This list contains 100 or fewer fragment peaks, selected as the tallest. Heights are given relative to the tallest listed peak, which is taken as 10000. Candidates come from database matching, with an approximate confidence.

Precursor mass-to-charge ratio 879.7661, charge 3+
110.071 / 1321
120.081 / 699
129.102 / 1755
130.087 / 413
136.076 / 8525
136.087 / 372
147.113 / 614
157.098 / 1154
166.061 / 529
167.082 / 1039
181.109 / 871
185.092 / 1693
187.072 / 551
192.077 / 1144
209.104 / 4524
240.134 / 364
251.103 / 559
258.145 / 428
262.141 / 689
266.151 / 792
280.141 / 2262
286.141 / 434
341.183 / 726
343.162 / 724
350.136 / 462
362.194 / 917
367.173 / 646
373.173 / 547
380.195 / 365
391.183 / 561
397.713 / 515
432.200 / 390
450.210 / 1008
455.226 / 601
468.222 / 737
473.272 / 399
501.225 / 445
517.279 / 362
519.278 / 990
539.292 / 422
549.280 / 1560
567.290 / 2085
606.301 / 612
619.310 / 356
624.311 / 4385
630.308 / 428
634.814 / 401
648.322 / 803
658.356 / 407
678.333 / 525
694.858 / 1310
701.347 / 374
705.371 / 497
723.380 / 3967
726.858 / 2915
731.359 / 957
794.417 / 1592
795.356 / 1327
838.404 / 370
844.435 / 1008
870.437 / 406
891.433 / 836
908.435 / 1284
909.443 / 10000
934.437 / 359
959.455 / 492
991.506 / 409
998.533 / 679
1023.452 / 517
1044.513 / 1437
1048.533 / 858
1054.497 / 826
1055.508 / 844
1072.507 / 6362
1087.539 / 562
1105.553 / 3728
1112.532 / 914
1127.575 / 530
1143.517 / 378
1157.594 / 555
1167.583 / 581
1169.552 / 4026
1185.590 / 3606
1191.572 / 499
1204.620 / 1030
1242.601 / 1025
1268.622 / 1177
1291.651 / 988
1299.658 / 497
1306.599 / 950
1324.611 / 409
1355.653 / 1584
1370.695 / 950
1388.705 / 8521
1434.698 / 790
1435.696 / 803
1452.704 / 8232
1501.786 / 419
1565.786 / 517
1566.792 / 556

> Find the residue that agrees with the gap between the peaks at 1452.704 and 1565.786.
The distance between the peaks is 113.082, which fits the residue mass of leucine or isoleucine (L/I), 113.084.

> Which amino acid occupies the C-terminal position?
Lysine [K].

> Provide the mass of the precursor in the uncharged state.
The value is 2636.276 Da, the product of (m/z − 1.00728) and 3.

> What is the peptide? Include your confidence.
AHASTVGVADYLPSVGGFLM(ox)EKEDK
Posterior probability: 98%
Lower-ranked matches: none in contention

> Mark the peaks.
909.443: b10, 136.076: imm. Y, 1388.705: y13-CH4SO, 1452.704: y13, 1072.507: b11, 209.104: b2, 624.311: b7, 1169.552: y10, 723.380: b8, 1105.553: y10-CH4SO, 1185.590: b12, 726.858: y13²⁺, 280.141: b3, 567.290: b6, 129.102: y1-H2O, 185.092: internal PS, 794.417: b9, 1355.653: y12, 549.280: b6-H2O, 1044.513: a11, 795.356: y6, 110.071: imm. H, 694.858: y13-CH4SO²⁺, 908.435: y7, 1268.622: y11, 157.098: internal VG, 167.082: internal PS-H2O, 1204.620: y11-CH4SO, 450.210: b5-H2O, 844.435: y7-CH4SO, 519.278: y4, 1291.651: y12-CH4SO, 731.359: y6-CH4SO, 362.194: b8²⁺, 1112.532: y9, 181.109: a2, 1048.533: y9-CH4SO, 1055.508: y8, 891.433: b10-H2O, 1054.497: b11-H2O, 1435.696: y13-H2O M+1, 648.322: y5, 1434.698: y13-H2O, 468.222: b5, 341.183: internal PSVG, 343.162: internal GVAD, 120.081: imm. F, 262.141: y2, 367.173: b4, 147.113: y1, 606.301: b7-H2O, 455.226: b10²⁺, 1167.583: b12-H2O, 391.183: y3, 1566.792: y14 M+1, 1157.594: a12, 187.072: internal AD, 373.173: y3-H2O, 678.333: y12²⁺, 1565.786: y14, 397.713: b9²⁺, 705.371: b8-H2O, 350.136: internal ADY, 286.141: internal VAD, 258.145: internal EK, 630.308: y5-H2O, 539.292: a6, 1501.786: y14-CH4SO, 130.087: y1-NH3, 991.506: y8-CH4SO, 634.814: y11²⁺, 240.134: internal EK-H2O

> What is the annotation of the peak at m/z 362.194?
Ion: b8²⁺. m/z: 362.194. Corresponds to the first 8 residues (AHASTVGV), charge 2+.

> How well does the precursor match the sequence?
Compared with the calculated m/z (879.7670), the error amounts to -1.0 ppm.

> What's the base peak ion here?
m/z 909.443 corresponds to b10, i.e. the first 10 residues (AHASTVGVAD), charge 1+.